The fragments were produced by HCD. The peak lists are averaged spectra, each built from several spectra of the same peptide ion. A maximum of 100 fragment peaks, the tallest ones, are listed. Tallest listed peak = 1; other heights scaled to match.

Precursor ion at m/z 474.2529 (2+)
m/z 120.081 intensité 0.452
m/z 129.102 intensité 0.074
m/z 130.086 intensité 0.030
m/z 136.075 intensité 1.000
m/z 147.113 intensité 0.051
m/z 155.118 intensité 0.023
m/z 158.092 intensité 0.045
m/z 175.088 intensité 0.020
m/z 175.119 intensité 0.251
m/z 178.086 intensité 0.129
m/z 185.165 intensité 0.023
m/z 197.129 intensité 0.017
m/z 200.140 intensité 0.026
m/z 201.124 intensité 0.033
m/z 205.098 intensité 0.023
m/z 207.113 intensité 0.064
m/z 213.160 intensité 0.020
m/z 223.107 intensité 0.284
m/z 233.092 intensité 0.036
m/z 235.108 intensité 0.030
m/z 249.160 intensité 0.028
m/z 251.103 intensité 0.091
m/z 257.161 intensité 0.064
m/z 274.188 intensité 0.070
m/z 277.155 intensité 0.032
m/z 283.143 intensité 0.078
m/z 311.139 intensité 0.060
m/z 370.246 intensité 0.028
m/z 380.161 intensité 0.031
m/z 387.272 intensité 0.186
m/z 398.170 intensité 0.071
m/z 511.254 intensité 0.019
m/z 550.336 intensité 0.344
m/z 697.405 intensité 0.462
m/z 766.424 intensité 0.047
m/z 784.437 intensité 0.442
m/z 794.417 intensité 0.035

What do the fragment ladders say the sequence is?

Neutral precursor mass: 946.491 Da, from m/z 474.2529 at charge 2+.

y ions, from the C-terminus, starting at water plus a proton (19.018):
y1 175.119: +156.101 = R
y2 274.188: +99.069 = V
y3 387.272: +113.084 = L/I
y4 550.336: +163.064 = Y
y5 697.405: +147.069 = F
y6 784.437: +87.032 = S
Last y ion to MH+: 163.06 = Y

b-ion ladder, read starting at the N-terminus, from a single proton (1.007):
b2 251.103: +250.096 = a gap that fits C + F, or S + Y (order open)
b3 398.170: +147.067 = F

Match: YSFYIVR, calculated mass 946.491 Da. The mass differences alone cannot distinguish L from I.

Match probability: 99%
Annotated peaks: 175.119: y1 | 274.188: y2 | 387.272: y3 | 550.336: y4 | 697.405: y5 | 784.437: y6 | 251.103: b2 | 398.170: b3 | 158.092: y1-NH3 | 257.161: y2-NH3 | 370.246: y3-NH3 | 766.424: y6-H2O | 233.092: b2-H2O | 380.161: b3-H2O | 223.107: a2 | 185.165: IV-CO internal | 207.113: SF-CO internal | 213.160: IV internal | 235.108: SF internal | 249.160: YI-CO internal | 277.155: YI internal | 283.143: FY-CO internal | 311.139: FY internal | 511.254: SFYI internal | 120.081: immonium F | 136.075: immonium Y